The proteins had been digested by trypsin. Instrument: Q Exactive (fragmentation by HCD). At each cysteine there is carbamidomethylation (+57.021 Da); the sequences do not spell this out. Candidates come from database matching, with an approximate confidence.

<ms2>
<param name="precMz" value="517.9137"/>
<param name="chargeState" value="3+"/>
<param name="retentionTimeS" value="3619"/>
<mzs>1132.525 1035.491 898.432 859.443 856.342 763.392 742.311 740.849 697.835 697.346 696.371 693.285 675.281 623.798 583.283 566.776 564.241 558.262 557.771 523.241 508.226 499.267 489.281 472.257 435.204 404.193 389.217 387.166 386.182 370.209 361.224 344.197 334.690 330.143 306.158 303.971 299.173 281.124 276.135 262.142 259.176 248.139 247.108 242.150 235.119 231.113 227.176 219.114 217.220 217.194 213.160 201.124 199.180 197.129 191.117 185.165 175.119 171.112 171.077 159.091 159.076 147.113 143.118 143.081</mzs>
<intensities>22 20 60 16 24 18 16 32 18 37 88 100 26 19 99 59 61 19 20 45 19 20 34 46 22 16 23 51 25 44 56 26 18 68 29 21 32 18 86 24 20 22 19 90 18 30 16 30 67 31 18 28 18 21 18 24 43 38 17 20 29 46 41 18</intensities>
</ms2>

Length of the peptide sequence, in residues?
The peptide is 14 residues long.

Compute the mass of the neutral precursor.
It is 1550.719 Da, since (m/z − 1.00728) × 3 gives that value.

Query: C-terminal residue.
K (lysine).

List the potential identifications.
  ASFNPHGMSTFIDK, confident

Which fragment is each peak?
[(147.113, "y1"), (159.076, "b2"), (262.142, "y2"), (557.771, "y10-18^2"), (558.262, "y10-17^2"), (566.776, "y10^2"), (623.798, "y11^2"), (740.849, "y13^2"), (898.432, "y8"), (1035.491, "y9")]

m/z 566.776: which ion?
mz=566.776; ion=y10^2; description=the last 10 residues (PHGMSTFIDK), charge 2+

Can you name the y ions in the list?
y1, y2, y8, y9, y10, y11 and y13.

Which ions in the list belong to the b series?
b2.

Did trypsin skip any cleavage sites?
There are none.